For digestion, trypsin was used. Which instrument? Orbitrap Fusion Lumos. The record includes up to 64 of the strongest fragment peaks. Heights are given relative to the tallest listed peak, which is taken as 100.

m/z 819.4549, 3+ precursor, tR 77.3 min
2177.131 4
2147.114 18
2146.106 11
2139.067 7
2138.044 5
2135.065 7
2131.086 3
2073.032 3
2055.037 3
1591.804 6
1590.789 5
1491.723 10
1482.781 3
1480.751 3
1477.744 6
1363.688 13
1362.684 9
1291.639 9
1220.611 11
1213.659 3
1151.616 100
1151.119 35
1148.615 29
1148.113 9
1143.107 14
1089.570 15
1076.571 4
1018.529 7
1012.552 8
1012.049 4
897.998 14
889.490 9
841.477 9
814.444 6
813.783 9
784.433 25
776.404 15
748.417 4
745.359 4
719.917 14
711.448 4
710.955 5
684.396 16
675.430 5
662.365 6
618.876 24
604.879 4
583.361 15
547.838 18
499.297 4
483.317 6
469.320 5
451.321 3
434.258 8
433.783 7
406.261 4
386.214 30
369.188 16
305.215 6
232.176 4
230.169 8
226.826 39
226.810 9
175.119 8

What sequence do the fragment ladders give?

With a charge of 3+, the precursor at m/z 819.4549 amounts to 2455.343 Da as a neutral molecule.

y ions, from the C-terminus, starting at water plus a proton (19.018):
y1 175.119: +156.101 = R
y3 386.214: +211.095 = a gap that could be N + P
y4 499.297: +113.083 = L/I
y5 662.365: +163.068 = Y
y6 776.404: +114.039 = N
y7 889.490: +113.086 = L/I
y8 1018.529: +129.039 = E
y9 1089.570: +71.041 = A
y10 1220.611: +131.041 = M
y11 1291.639: +71.028 = A
y12 1362.684: +71.045 = A
y13 1491.723: +129.039 = E
y14 1590.789: +99.066 = V
MH+ minus the last y ion: 865.56 = a gap that could be E + K(+304.21), after taking off the terminal +304.21

From these steps alone: <gap 865.56>VEAAMAELNYL<gap 211.095>R. L stands for leucine or isoleucine, which have the same mass.

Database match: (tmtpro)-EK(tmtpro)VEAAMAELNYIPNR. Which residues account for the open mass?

- (tmtpro)-EK(tmtpro): calculated 865.552, observed 865.56
- PN: calculated 211.096, observed 211.095
Calculated mass 2455.339 Da; observed 2455.343 Da.

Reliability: almost certain
Identified fragments: 175.119 y1 | 305.215 cleaved tag | 369.188 y3-NH3 | 386.214 y3 | 406.261 a1 | 433.783 b2²⁺ | 434.258 b1 | 483.317 b3²⁺ | 499.297 y4 | 547.838 b4²⁺ | 583.361 b5²⁺ | 618.876 b6²⁺ | 662.365 y5 | 684.396 b7²⁺ | 719.917 b8²⁺ | 776.404 y6 | 784.433 b9²⁺ | 813.783 parent-NH3³⁺ | 889.490 y7 | 897.998 b11²⁺ | 1012.049 y15²⁺ | 1012.552 y15²⁺ iso1 | 1018.529 y8 | 1089.570 y9 | 1220.611 y10 | 1291.639 y11 | 1362.684 y12 | 1363.688 y12 iso1 | 1491.723 y13 | 1590.789 y14 | 1591.804 y14 iso1